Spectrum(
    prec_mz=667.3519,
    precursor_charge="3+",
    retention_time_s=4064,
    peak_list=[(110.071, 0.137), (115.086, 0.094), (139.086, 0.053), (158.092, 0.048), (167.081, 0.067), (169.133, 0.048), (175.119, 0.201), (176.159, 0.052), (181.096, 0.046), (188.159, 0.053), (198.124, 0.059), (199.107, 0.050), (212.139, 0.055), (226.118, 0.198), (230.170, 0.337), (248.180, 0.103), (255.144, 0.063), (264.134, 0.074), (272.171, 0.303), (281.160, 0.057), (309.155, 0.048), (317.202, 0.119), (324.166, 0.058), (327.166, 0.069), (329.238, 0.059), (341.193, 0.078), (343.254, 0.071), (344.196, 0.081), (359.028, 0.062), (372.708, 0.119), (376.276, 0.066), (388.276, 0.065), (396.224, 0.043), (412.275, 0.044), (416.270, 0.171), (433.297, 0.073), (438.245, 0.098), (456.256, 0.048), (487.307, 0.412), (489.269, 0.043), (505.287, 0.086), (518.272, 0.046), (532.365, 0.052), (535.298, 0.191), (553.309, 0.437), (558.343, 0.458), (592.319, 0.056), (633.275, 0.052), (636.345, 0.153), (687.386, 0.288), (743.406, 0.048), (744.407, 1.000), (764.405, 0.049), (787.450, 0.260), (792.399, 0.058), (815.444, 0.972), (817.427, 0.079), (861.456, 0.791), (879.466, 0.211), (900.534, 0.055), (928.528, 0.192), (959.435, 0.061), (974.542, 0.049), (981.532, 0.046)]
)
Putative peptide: (+229.16)-SVAAEGALLPQT(+79.97)PPSPR (0.65); or (+229.16)-SVAAEGALLPQTPPS(+79.97)PR (0.35)
Positional isomers that this scan does not fully resolve.
Fragment assignments for the first candidate: 744.407 b6; 815.444 b7; 861.456 y8-H3PO4; 558.343 b4; 553.309 y5; 487.307 b3; 230.170 whole tag; 272.171 y2; 687.386 b5; 787.450 a7; 175.119 y1; 226.118 PQ internal; 928.528 b8; 535.298 y5-H2O; 416.270 b2; 636.345 y6-H3PO4; 317.202 b1; 438.245 y4-H2O; 341.193 y3-H2O; 388.276 a2; 255.144 y2-NH3; 959.435 y8; 198.124 PQ-CO internal; 900.534 a8; 764.405 y7-H3PO4; 974.542 y9-H3PO4; 456.256 y4; 158.092 y1-NH3

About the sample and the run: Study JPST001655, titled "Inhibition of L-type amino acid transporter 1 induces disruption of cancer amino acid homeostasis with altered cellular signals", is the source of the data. The sample derives from Homo sapiens. The sample: material: biliary tract cancer cells; strain: KKU-213; time: 30 min; extract: Fe(III)-IMAC phosphopeptide enrichment. Digestion: trypsin. Data were collected on Q Exactive.